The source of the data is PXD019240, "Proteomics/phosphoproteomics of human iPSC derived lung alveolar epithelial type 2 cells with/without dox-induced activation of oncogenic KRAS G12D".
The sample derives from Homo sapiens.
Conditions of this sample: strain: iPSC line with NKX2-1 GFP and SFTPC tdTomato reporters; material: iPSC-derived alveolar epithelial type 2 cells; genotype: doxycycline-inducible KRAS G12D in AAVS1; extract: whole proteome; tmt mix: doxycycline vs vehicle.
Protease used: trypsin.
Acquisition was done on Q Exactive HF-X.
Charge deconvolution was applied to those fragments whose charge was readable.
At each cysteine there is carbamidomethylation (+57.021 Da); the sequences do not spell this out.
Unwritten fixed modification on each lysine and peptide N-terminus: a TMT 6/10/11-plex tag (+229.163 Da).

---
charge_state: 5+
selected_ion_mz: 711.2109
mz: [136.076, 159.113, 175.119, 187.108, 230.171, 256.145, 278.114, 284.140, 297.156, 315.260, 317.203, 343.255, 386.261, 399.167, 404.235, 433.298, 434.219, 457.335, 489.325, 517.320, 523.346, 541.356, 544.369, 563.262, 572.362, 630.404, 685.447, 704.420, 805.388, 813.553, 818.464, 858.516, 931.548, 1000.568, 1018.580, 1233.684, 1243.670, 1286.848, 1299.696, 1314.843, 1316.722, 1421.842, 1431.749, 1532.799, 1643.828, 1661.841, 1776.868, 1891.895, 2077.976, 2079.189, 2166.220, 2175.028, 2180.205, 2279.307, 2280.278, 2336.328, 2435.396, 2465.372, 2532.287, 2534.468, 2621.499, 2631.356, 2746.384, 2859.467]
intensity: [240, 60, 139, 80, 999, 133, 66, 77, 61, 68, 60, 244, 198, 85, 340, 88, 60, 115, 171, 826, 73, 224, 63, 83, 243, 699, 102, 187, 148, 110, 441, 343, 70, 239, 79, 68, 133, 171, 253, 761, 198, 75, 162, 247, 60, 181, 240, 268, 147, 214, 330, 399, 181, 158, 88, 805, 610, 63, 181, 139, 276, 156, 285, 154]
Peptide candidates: {"IPTYNISVVGLSGTEKEKGQCGIGK": "firm"}
Modified residues: only the fixed ones
Elemental formula: C146[13C]16H271N35[15N]4O46S
Precursor mass error: -0.7 ppm
Matched intensity: 39%
Bonds covered: 12 of 24
Taxon: Homo sapiens
Measured neutral mass: 3551.018 Da
Order taken from the database: P2-T3, G13-I23, G24-K25
Peak labels: 136.076 is Y immonium | 230.171 is cleaved tag | 315.260 is a1 | 343.255 is b1 | 433.298 is y2 | 523.346 is b3-18 | 541.356 is b3 | 704.420 is b4 | 818.464 is b5 | 931.548 is b6 | 1000.568 is b7-18 | 1018.580 is b7 | 2079.189 is y13 | 2166.220 is y14 | 2279.307 is y15 | 2336.328 is y16 | 2435.396 is y17 | 2534.468 is y18 | 2621.499 is y19